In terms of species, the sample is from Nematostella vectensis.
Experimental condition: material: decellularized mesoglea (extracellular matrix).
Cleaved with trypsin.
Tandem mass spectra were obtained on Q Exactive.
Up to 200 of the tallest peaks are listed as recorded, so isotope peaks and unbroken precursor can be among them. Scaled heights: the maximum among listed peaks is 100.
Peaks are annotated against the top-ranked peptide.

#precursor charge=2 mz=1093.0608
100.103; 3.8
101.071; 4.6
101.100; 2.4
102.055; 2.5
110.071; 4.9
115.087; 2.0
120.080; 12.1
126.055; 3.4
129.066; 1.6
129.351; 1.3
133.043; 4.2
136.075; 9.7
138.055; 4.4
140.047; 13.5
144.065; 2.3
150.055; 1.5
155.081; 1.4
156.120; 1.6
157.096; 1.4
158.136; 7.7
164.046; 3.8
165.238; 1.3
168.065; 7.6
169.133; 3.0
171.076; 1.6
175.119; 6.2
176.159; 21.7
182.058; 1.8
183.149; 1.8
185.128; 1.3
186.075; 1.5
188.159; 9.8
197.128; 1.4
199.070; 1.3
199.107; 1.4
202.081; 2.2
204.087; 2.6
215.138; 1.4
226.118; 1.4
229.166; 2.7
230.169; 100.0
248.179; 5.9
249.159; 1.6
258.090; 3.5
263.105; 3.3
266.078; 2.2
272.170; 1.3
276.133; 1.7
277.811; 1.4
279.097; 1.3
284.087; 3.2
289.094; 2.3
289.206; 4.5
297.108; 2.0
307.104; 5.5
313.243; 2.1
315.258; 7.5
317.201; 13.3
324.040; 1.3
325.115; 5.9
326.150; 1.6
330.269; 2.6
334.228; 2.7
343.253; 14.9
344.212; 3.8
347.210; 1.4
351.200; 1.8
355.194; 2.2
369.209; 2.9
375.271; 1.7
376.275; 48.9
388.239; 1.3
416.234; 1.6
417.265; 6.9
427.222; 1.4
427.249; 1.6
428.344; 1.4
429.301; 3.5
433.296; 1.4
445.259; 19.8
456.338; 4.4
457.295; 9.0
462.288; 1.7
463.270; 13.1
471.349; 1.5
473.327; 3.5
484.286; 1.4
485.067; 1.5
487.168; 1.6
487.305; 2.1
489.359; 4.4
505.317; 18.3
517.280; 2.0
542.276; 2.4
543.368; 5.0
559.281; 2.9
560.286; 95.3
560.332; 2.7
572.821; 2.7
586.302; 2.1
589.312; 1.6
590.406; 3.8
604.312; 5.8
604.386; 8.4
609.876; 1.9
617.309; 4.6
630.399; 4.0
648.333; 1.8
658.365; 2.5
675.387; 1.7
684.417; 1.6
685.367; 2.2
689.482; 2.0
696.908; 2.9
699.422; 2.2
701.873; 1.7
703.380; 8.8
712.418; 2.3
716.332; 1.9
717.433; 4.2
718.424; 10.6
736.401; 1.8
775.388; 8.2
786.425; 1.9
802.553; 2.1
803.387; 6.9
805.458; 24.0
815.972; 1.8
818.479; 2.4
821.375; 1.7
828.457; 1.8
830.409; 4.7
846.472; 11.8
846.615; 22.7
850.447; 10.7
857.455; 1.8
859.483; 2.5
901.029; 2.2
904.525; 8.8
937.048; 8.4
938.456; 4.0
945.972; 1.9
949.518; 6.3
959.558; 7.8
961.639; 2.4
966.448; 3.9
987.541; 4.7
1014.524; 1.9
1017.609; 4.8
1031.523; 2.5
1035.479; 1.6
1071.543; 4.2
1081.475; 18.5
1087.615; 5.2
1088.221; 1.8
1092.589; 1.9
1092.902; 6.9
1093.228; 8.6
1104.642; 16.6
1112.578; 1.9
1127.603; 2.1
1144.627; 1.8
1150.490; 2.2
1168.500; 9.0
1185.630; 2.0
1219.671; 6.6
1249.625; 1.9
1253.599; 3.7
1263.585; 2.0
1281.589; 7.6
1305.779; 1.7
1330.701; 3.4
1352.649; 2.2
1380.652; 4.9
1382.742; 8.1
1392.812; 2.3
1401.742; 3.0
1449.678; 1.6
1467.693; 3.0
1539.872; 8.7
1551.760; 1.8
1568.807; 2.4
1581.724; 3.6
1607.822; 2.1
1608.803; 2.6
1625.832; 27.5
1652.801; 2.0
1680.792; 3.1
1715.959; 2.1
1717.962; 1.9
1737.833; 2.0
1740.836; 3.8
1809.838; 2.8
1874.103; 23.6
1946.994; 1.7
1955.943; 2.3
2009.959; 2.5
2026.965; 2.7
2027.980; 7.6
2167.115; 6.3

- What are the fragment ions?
  101.071  imm. Q
102.055  imm. E
136.075  imm. Y
202.081  SN internal
230.169  tag ion
279.097  YD internal
289.206  a1
317.201  b1
376.275  y1
417.265  a2
427.249  b2-H2O
445.259  b2
487.305  y2-H2O
505.317  y2
542.276  b3-H2O
560.286  b3
589.312  a4
604.386  y3
617.309  b4
718.424  y4
775.388  a5
803.387  b5
805.458  y5
904.525  y6
938.456  a6
966.448  b6
1017.609  y7
1081.475  b7
1087.615  y8-NH3
1104.642  y8
1150.490  b8-H2O
1168.500  b8
1219.671  y9
1253.599  a9
1263.585  b9-H2O
1281.589  b9
1380.652  b10
1382.742  y10
1449.678  b11-H2O
1467.693  b11
1568.807  y11
1581.724  b12
1607.822  y12-H2O
1608.803  y12-NH3
1625.832  y12
1652.801  a13
1680.792  b13
1740.836  y13
1809.838  b14

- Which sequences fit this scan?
  (+229.16)-SQN(+0.98)GWYDSLVSNVEK(+229.16)
Conf.: 0.99

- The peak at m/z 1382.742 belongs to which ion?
  The ion y10 gives the peak at m/z 1382.742; it corresponds to the last 10 residues (YDSLVSNVEK), charge 1+.

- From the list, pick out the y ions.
  y1, y2, y3, y4, y5, y6, y7, y8, y9, y10, y11, y12 and y13.

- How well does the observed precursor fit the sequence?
  Referenced to the computed m/z of 1093.0625, the error is -1.6 ppm.

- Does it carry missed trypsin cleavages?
  No missed sites.